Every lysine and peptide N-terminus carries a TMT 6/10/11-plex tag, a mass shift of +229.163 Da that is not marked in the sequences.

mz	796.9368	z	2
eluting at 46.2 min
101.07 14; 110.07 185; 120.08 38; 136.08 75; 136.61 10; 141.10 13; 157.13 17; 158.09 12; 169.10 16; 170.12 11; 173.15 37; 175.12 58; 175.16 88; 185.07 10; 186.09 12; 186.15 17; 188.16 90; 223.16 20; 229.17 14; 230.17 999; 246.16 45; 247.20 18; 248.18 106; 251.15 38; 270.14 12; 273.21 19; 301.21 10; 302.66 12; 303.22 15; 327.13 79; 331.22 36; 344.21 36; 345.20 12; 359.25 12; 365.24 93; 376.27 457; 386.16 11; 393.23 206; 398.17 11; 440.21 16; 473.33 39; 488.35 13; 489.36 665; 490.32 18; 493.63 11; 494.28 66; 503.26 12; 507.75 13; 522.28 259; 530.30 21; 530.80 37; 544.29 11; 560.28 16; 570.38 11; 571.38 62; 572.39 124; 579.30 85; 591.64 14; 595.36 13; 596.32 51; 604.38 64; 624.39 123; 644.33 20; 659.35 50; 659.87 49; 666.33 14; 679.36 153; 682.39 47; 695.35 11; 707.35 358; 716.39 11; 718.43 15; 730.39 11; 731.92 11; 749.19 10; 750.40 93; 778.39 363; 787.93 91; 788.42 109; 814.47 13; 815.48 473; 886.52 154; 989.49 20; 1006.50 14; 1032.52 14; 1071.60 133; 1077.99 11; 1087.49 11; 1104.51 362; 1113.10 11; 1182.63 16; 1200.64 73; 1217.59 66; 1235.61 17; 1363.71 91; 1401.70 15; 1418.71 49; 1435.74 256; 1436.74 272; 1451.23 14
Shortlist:
1. YEGQAPNDLK (prob. 99%)
Mods: only the fixed ones
Calculated monoisotopic mass: 1591.8612 Da
Share of listed intensity explained: 69%
Backbone bonds with an ion: 9 of 9
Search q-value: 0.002
Protein match: Major facilitator superfamily-related transporter, putative (PF3D7_0914700, Q8I305)
Protein positions: 15-24
Species: Plasmodium falciparum
Observed mass: 1591.859 Da
Residues whose order the peaks leave open: none
Fragment annotation:
Q immonium 101.07
Y immonium 136.08
internal-AP-CO 141.10
internal-GQ-CO 158.09
internal-AP 169.10
internal-GQ 186.09
cleaved tag 230.17
internal-PND 327.13
y1-NH3 359.25
a1 365.24
y1 376.27
internal-EGQA 386.16
b1 393.23
internal-APND 398.17
internal-PNDL 440.21
y2 489.36
a2 494.28
b2 522.28
b3 579.30
y3 604.38
a4 679.36
b4 707.35
y4 718.43
a5 750.40
b5 778.39
prec-H2O++ 787.93
prec-NH3++ 788.42
y5 815.48
y6 886.52
b7 989.49
y8 1071.60
b8-NH3 1087.49
b8 1104.51
y9-H2O 1182.63
y9 1200.64
b9 1217.59

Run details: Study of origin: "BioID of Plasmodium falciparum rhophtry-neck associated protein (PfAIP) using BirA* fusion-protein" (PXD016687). Species sampled: Plasmodium falciparum. Recorded for this sample: material: schizont-infected erythrocytes; genotype: PfAIP-2xFKBP-GFP with mCherry-FRB-BirA* ligase; extract: streptavidin enrichment of biotinylated proteins; method: TMT labelling, nanoLC-MS/MS Q Exactive Plus, positive DDA; mixed samples: rapalog-treated and untreated. Protease used: trypsin.